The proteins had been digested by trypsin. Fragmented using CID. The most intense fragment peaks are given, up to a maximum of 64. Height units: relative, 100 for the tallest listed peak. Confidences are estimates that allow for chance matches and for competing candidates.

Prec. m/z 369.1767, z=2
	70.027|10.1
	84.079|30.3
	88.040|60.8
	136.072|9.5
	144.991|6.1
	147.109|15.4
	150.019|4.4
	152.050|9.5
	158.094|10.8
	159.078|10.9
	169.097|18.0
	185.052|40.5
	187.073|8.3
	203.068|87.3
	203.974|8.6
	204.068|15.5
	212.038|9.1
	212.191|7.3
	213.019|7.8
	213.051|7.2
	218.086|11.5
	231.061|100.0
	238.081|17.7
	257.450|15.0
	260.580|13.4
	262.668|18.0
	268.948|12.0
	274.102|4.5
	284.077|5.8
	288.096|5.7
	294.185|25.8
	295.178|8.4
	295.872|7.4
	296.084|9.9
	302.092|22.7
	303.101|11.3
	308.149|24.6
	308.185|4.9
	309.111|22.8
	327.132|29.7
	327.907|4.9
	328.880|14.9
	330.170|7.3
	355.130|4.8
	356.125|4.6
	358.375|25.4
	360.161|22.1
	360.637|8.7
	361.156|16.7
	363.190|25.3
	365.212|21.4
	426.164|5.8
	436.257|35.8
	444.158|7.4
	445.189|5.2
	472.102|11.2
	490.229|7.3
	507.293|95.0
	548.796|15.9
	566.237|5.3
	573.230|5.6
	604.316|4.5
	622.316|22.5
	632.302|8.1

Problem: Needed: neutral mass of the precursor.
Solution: That works out to 736.339 Da: (m/z − 1.00728) × 2.

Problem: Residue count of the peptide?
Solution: It has 7 residues.

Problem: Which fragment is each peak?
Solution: y2 at 294.185; y3 at 365.212; y4 at 436.257; y5 at 507.293; y6 at 622.316; b2 at 231.061; y6-H2O at 604.316; b2-H2O at 213.051; b4-H2O at 355.130; b5-H2O at 426.164; b6-H2O at 573.230; a1 at 88.040; a2 at 203.068; a3 at 274.102; DA-CO internal at 159.078; DA internal at 187.073

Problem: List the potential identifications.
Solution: DDAAAFK, 99%